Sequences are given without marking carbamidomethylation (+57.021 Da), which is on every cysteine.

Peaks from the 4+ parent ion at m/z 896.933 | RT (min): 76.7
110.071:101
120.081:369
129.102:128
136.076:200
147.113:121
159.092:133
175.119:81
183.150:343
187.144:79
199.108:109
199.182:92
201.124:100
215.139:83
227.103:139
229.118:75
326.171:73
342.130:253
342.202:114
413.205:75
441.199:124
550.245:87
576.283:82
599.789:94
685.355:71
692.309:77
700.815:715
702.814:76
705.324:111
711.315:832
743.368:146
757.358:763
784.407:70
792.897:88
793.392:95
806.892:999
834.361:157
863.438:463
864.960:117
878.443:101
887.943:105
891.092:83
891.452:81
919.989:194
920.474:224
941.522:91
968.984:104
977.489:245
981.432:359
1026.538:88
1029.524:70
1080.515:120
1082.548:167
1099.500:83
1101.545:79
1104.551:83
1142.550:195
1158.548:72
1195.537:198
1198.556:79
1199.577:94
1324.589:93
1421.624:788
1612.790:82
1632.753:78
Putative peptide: FYSHIHDAQVSDLVLIDPIPEDVFEEDQWK 99%
Monoisotopic mass: 3583.7147 Da
Intensity explained: 76%
Order not shown by the fragments: F1-Q9, S11-D12, P18-I19, D27-W29
Labelled peaks:
110.071:101 = imm. H
120.081:369 = imm. F
129.102:128 = y1-18
136.076:200 = imm. Y
147.113:121 = y1
159.092:133 = imm. W
175.119:81 = n/a
183.150:343 = n/a
187.144:79 = n/a
199.108:109 = int PE-28
199.182:92 = n/a
201.124:100 = int DL-28
215.139:83 = n/a
227.103:139 = int PE
229.118:75 = int DL
326.171:73 = int IDP
342.130:253 = int PED
342.202:114 = int LID
413.205:75 = n/a
441.199:124 = int PEDV
550.245:87 = b9^2
576.283:82 = y4
599.789:94 = b10^2
685.355:71 = n/a
692.309:77 = b12-17^2
700.815:715 = b12^2
702.814:76 = y11-17^2
705.324:111 = y5
711.315:832 = y11^2
743.368:146 = n/a
757.358:763 = b13^2
784.407:70 = n/a
792.897:88 = n/a
793.392:95 = n/a
806.892:999 = b14^2
834.361:157 = y6
863.438:463 = b15^2
864.960:117 = n/a
878.443:101 = n/a
887.943:105 = n/a
891.092:83 = n/a
891.452:81 = n/a
919.989:194 = b16^2
920.474:224 = n/a
941.522:91 = n/a
968.984:104 = b17-17^2
977.489:245 = b17^2
981.432:359 = y7
1026.538:88 = n/a
1029.524:70 = n/a
1080.515:120 = y8
1082.548:167 = b19^2
1099.500:83 = b9
1101.545:79 = n/a
1104.551:83 = n/a
1142.550:195 = n/a
1158.548:72 = n/a
1195.537:198 = y9
1198.556:79 = b10
1199.577:94 = n/a
1324.589:93 = y10
1421.624:788 = y11
1612.790:82 = b14
1632.753:78 = n/a

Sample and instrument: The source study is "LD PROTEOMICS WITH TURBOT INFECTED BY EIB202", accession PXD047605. The analysed material came from Scophthalmus maximus. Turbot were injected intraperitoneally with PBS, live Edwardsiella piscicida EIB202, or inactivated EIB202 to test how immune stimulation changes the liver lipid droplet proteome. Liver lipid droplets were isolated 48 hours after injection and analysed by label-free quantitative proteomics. The sample: material: liver lipid droplets; time: 48 hours post-injection; treatment: PBS injection (control). Digested with trypsin. For these measurements the instrument was Q Exactive HF and fragmentation was done by HCD.